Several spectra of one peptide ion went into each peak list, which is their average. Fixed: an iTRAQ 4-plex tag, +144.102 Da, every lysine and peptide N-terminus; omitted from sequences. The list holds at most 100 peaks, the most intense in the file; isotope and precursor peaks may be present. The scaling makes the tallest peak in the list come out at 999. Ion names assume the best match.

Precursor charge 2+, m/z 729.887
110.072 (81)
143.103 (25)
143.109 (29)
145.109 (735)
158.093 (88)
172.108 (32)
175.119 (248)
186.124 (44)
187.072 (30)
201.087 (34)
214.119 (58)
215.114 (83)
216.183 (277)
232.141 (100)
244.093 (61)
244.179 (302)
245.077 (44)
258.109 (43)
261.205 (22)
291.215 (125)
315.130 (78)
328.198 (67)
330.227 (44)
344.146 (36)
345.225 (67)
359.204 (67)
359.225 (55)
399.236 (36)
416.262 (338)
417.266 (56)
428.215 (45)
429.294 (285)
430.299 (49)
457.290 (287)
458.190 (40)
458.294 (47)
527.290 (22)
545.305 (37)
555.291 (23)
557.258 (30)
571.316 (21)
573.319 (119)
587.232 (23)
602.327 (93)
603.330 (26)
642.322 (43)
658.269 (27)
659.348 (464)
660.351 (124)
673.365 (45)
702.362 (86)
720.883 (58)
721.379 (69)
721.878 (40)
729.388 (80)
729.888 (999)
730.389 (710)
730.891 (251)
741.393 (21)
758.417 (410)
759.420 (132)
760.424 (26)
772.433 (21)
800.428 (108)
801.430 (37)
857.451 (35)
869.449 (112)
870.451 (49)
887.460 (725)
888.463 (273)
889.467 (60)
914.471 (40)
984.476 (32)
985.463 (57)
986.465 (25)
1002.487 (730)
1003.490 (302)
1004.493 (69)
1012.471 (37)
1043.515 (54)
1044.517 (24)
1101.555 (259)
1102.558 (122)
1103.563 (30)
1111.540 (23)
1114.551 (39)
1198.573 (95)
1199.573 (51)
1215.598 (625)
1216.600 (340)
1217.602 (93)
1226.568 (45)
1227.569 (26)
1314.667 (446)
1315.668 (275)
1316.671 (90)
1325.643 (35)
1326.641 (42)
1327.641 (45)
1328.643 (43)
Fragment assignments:
* 729.888 = prec^2
* 145.109 = cleaved tag
* 1002.487 = y(10)
* 887.460 = y(9)
* 730.389 = prec^2 isotope
* 1215.598 = y(12)
* 659.348 = y(7)
* 758.417 = y(8)
* 1216.600 = y(12) isotope
* 416.262 = y(4)
* 1003.490 = y(10) isotope
* 244.179 = b(1)
* 457.290 = b(3)
* 429.294 = a(3)
* 216.183 = a(1)
* 888.463 = y(9) isotope
* 1101.555 = y(11)
* 730.891 = prec^2 2nd isotope
* 175.119 = y(1)
* 759.420 = y(8) isotope
* 660.351 = y(7) isotope
* 1102.558 = y(11) isotope
* 869.449 = y(9)-18
* 800.428 = b(6)
* 232.141 = y(2)
* 1198.573 = y(12)-17
* 1217.602 = y(12) 2nd isotope
* 602.327 = y(6)
* 158.093 = y(1)-17
* 215.114 = y(2)-17
* 315.130 = int. GGEA
* 1004.493 = y(10) 2nd isotope
* 721.379 = prec-17^2
* 345.225 = y(3)
* 328.198 = y(3)-17
* 244.093 = int. GGE
* 889.467 = y(9) 2nd isotope
* 720.883 = prec-18^2
* 214.119 = int. NV
* 985.463 = y(10)-17
* 417.266 = y(4) isotope
* 1043.515 = b(9)
* 1199.573 = y(12)-17 isotope
* 430.299 = a(3) isotope
* 870.451 = y(9)-18 isotope
* 458.294 = b(3) isotope
* 245.077 = int. DE
* 186.124 = int. NV-28
* 330.227 = a(2)
* 642.322 = y(7)-17
* 258.109 = int. GEA
* 458.190 = int. NVDE
* 721.878 = prec-17^2 isotope
* 914.471 = b(8)
* 1114.551 = b(10)
* 545.305 = y(5)
* 801.430 = b(6) isotope
* 399.236 = y(4)-17
* 344.146 = int. VDE
* 857.451 = b(7)
* 201.087 = int. EA
* 984.476 = y(10)-18
* 187.072 = int. GE
* 1103.563 = y(11) 2nd isotope
* 603.330 = y(6) isotope
* 760.424 = y(8) 2nd isotope
* 986.465 = y(10)-17 isotope
* 1044.517 = b(9) isotope
* 555.291 = b(4)-17
* 527.290 = y(5)-18
* 772.433 = a(6)
* 741.393 = y(8)-17
Ranking: {"VNVDEVGGEALGR": "confident"}
Modifications: only the fixed ones
Monoisotopic mass: 1457.7596 Da
Share of listed intensity explained: 85%
Backbone bonds with an ion: 12 of 12

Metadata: The biological source of the sample is Plasmodium falciparum. The fragments were produced by HCD.